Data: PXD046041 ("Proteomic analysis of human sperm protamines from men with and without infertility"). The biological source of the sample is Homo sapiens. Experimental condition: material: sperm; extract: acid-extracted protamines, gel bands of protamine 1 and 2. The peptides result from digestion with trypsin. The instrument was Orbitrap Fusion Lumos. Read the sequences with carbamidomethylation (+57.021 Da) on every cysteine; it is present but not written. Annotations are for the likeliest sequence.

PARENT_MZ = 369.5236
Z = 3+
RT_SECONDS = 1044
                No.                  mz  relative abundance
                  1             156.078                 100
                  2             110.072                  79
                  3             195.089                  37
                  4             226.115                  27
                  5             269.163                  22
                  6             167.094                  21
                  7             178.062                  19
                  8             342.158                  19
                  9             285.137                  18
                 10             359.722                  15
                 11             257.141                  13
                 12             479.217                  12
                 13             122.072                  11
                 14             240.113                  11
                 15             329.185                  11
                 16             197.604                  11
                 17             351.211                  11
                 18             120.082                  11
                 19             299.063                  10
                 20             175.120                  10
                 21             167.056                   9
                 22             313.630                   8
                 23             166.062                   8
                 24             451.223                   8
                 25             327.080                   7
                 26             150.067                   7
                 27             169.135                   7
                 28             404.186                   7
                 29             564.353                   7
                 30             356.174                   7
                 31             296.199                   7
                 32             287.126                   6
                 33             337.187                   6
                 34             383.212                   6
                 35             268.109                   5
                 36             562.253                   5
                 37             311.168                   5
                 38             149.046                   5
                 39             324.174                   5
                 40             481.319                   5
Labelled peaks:
mz,ion
156.078,y1 +H
269.163,y2 +I
481.319,y4 +IV
383.212,y6²⁺ +HM[+15.9949]
195.089,b2 +GH
342.158,b3 +F
479.217,b4 +H
240.113,b4²⁺
313.630,b5²⁺ +M[+15.9949]
564.353,y5-CH4SO
351.211,y6-CH4SO²⁺
562.253,b5-CH4SO
167.094,a2
451.223,a4
257.141,int HF-CO
285.137,int HF
110.072,imm. H
120.082,imm. F
Putative peptide: GHFHM[+15.9949]IVIH (99%)
PTMs: oxidation on M5; Precursor error: -0.1 ppm; Backbone bonds with an ion: 6 of 8; Taxon: Homo sapiens; Precursor neutral mass: 1105.549 Da